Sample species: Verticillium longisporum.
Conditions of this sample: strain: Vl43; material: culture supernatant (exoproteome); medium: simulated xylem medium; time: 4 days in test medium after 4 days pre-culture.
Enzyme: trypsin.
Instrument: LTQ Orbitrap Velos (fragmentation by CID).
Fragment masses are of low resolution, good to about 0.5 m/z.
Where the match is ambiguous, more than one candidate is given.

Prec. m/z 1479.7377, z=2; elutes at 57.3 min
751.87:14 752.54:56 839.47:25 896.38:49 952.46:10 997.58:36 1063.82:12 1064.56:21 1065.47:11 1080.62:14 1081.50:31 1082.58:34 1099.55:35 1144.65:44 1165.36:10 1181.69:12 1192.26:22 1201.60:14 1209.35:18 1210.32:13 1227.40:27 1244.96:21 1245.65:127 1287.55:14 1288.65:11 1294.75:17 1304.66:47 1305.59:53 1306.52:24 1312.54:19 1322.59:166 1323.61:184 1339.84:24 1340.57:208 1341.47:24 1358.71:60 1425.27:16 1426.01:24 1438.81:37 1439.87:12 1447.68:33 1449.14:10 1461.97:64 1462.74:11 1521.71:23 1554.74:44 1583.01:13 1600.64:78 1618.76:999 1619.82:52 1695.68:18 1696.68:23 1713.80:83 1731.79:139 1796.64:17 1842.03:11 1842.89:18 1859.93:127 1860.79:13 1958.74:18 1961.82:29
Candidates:
1) GAIESVNTNNVQIPYLTM(+15.99)TGSPYFGLR (0.99)
Modified residues: oxidation on M18; Calculated mass: 2957.4593 Da; Precursor mass error: +0.5 ppm; Backbone bonds with an ion: 10 of 26; Neutral mass: 2957.461 Da; Residues the ladder does not order: G1-V11, T17-M18, P22-R27
Assignments: [(752.54, "y6"), (839.47, "y7"), (896.38, "y8"), (997.58, "y9"), (1081.50, "b11-H2O"), (1082.58, "b11-NH3"), (1099.55, "b11"), (1245.65, "y11"), (1322.59, "b13-H2O"), (1323.61, "b13-NH3"), (1340.57, "b13"), (1341.47, "b13 13C"), (1358.71, "y12"), (1521.71, "y13"), (1618.76, "y14"), (1619.82, "y14 13C"), (1713.80, "b16"), (1731.79, "y15"), (1859.93, "y16"), (1860.79, "y16 13C"), (1961.82, "b18")]